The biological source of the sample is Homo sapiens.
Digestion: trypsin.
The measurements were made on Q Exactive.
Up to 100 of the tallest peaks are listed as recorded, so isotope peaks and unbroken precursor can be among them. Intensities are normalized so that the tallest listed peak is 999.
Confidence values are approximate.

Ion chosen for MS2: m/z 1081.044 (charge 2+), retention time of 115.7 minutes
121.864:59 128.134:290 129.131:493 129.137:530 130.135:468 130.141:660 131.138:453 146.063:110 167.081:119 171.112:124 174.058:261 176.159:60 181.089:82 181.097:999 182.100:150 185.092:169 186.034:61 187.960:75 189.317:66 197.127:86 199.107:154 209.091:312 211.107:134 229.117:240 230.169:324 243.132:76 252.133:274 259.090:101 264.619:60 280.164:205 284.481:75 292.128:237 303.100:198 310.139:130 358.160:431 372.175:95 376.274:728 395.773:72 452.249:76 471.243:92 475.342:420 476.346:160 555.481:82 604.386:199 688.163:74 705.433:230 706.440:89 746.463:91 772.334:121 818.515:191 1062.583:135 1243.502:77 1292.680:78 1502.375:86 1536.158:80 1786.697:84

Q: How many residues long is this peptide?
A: Its length is 17 residues.

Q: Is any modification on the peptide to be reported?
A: Yes, it carries acetylation on the N-terminus and a TMT 6/10/11-plex tag on K17.

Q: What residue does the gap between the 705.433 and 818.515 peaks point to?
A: The separation is 113.082, consistent with leucine or isoleucine (L/I) at residue mass 113.084.

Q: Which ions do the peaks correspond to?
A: 376.274 y(1) +K[+229.1629], 475.342 y(2) +V, 604.386 y(3) +E, 705.433 y(4) +T, 818.515 y(5) +L, 1062.583 y(7) +ED, 1292.680 y(9) +TE, 174.058 b(1) +[+42.0106]-M, 303.100 b(2) +E, 146.063 a(1), 358.160 int. EDL, 230.169 whole tag, 128.134 tag reporter, 129.131 tag reporter, 129.137 tag reporter, 130.135 tag reporter, 130.141 tag reporter, 131.138 tag reporter, 476.346 y(2) iso1, 706.440 y(4) iso1

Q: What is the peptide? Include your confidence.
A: [+42.0106]-MEPTAPSLTEEDLTEVK[+229.1629], confident